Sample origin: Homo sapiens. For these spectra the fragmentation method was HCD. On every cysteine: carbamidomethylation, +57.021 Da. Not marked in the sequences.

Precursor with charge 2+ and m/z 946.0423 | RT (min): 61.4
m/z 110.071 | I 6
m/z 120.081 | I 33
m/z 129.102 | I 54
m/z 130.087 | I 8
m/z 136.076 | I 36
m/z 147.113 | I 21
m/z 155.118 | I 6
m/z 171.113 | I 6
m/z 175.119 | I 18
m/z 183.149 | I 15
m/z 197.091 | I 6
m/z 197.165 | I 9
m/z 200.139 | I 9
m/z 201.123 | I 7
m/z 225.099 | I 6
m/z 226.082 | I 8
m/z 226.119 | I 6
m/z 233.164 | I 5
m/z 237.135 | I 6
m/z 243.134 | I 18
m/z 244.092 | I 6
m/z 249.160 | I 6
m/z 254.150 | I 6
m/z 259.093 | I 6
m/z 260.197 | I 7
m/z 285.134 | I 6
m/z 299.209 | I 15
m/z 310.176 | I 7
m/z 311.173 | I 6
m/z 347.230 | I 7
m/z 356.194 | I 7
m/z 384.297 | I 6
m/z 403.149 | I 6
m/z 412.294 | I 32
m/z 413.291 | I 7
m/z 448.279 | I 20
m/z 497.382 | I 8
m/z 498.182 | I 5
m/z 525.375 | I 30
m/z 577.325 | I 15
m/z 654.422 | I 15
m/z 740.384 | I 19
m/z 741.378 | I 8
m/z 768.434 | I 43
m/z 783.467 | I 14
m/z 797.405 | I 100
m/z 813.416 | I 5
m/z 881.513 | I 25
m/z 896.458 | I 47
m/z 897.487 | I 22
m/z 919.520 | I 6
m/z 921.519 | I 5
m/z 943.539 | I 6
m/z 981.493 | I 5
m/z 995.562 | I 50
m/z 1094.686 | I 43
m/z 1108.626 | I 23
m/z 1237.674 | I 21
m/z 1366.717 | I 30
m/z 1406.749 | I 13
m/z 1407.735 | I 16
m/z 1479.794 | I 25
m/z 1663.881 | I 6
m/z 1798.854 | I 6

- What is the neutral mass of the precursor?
  The m/z less the proton mass (1.00728), all multiplied by 2, is 1890.070 Da.

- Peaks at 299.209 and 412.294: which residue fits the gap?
  The peaks are 113.085 apart, matching leucine or isoleucine (L/I) with residue mass 113.084.

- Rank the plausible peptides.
  - KVAIIEELVVGYETSLK | confident

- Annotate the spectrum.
  y1-H2O 129.10 | y1-NH3 130.09 | immonium Y 136.08 | y1 147.11 | internal VA 171.11 | internal SL 201.12 | internal IE 243.13 | internal EE 259.09 | y2 260.20 | b3 299.21 | y3 347.23 | a4 384.30 | b4 412.29 | y4 448.28 | a5 497.38 | b5 525.38 | y5 577.33 | b6 654.42 | y6 740.38 | b7 783.47 | y7 797.41 | b10 1094.69 | y10 1108.63 | y11 1237.67 | y12 1366.72 | y13 1479.79

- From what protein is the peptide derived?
  N-alpha-acetyltransferase 15, NatA auxiliary subunit (NAA15, Q9BXJ9), residues 338 to 354.

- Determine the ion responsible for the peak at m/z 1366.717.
  The annotation at m/z 1366.717 is y12, which stands for the last 12 residues (EELVVGYETSLK), charge 1+.

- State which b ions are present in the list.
  b3, b4, b5, b6, b7 and b10.

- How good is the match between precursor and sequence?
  -0.7 ppm, based on a calculated m/z of 946.0430.